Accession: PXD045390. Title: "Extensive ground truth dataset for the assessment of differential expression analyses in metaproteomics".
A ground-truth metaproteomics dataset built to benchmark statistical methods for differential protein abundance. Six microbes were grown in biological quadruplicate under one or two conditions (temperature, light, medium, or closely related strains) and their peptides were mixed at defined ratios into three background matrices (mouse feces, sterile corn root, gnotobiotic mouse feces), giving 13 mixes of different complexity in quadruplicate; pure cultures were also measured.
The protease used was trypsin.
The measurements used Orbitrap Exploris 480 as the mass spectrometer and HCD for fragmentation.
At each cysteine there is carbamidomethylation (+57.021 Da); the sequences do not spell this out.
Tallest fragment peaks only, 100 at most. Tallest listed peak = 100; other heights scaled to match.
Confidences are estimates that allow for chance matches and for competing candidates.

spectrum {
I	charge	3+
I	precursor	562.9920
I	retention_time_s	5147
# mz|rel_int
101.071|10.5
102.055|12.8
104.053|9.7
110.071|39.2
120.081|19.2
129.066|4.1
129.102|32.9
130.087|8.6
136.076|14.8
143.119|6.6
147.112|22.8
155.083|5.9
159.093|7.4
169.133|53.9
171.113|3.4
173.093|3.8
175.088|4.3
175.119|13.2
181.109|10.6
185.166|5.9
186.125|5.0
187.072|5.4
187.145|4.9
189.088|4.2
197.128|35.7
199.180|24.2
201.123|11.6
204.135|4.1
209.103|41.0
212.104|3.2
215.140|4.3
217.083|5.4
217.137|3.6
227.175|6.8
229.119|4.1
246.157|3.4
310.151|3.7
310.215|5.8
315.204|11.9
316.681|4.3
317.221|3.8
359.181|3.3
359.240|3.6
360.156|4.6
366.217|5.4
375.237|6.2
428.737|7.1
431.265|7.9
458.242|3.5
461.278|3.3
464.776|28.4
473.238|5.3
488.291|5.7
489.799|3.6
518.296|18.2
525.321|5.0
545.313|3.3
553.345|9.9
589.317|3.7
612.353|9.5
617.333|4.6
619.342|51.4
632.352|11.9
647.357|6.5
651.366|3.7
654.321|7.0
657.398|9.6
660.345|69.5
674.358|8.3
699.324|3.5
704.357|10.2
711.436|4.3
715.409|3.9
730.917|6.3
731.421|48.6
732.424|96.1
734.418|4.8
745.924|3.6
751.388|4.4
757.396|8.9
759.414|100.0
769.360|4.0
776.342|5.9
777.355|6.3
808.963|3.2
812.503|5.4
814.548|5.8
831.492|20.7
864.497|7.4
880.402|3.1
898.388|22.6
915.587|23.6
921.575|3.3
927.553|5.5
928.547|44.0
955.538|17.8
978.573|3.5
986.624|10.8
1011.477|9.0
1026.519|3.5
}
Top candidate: FRDLGAVPVITSGNLK [50%]; FRDLGAVPVLTSGNLK [50%]
Observed mass: 1685.954 Da
Explained peaks (first sequence):
y1	147.112
y4	431.265
y5	518.296
y6	619.342
y7	732.424
y8	831.492
y9	928.547
y9 2+	464.776
b6	660.345
b7	759.414
b8 2+	428.737
b9	955.538
y1-H2O	129.102
y1-NH3	130.087
a6	632.352
a7	731.421
int(GA-CO)	101.071
int(GA)	129.066
int(LG-CO)	143.119
int(VP-CO)	169.133
int(LG)	171.113
int(IT-CO)	187.145
int(TS)	189.088
int(VP)	197.128
int(DL-CO)	201.123
int(IT)	215.140
int(DL)	229.119
Imm-F	120.081